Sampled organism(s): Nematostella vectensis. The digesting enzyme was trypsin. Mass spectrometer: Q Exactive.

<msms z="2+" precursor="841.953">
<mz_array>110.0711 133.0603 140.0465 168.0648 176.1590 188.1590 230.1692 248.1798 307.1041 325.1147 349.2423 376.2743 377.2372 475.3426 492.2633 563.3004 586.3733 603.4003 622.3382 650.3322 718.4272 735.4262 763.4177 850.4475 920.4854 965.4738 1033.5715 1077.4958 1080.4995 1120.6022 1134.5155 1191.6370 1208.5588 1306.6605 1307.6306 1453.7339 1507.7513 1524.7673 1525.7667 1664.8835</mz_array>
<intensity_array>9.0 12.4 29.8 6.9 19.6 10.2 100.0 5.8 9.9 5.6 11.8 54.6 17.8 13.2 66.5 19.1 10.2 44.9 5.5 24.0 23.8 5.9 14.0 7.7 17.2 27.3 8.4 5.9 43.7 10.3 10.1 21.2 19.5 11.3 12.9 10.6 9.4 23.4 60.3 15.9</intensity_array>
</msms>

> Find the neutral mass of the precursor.
Multiplying (m/z − 1.00728) by 2 gives a neutral mass of 1681.891 Da.

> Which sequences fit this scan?
(tmt)-FDASLSDDQVK(tmt)
Certainty: secure, 99%

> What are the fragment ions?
{"230.1692": "cleaved tag", "349.2423": "a1", "376.2743": "y1", "377.2372": "b1", "475.3426": "y2", "492.2633": "b2", "563.3004": "b3", "586.3733": "y3-NH3", "603.4003": "y3", "622.3382": "a4", "650.3322": "b4", "718.4272": "y4", "735.4262": "a5", "763.4177": "b5", "850.4475": "b6", "920.4854": "y6", "965.4738": "b7", "1033.5715": "y7", "1080.4995": "b8", "1120.6022": "y8", "1191.6370": "y9", "1208.5588": "b9", "1306.6605": "y10", "1307.6306": "b10"}

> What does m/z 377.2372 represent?
That peak, m/z 377.2372, is b1: the first residue (F), charge 1+.

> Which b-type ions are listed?
b1, b2, b3, b4, b5, b6, b7, b8, b9 and b10.

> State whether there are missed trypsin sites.
None were missed.